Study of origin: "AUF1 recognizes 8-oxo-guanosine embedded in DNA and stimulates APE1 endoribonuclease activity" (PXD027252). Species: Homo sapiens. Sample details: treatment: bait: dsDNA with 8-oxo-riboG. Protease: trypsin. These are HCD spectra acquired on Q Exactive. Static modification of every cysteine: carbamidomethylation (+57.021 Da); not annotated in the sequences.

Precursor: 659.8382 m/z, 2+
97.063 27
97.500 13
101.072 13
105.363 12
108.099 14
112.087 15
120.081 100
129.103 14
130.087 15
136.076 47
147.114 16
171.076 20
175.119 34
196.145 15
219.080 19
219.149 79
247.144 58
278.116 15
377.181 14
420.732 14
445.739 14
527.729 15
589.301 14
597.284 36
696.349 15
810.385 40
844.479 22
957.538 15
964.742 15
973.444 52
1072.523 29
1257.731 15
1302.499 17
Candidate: FVVYNVYMAGR (confidence 99%)
PTMs: none | Calculated mass: 1317.6540 Da | Backbone bonds with an ion: 6 of 10 | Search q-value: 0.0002 | Precursor neutral mass: 1317.662 Da | Residues whose order the peaks leave open: F1-V2, Y7-G10
Fragment ions:
ion	m/z
immonium R-NH3	112.09
immonium F	120.08
immonium Y	136.08
y1+	175.12
a2+	219.15
b2+	247.14
int YN	278.12
int VYN	377.18
y5+	597.28
y6+	696.35
y7+	810.39
y8+	973.44
y9+	1072.52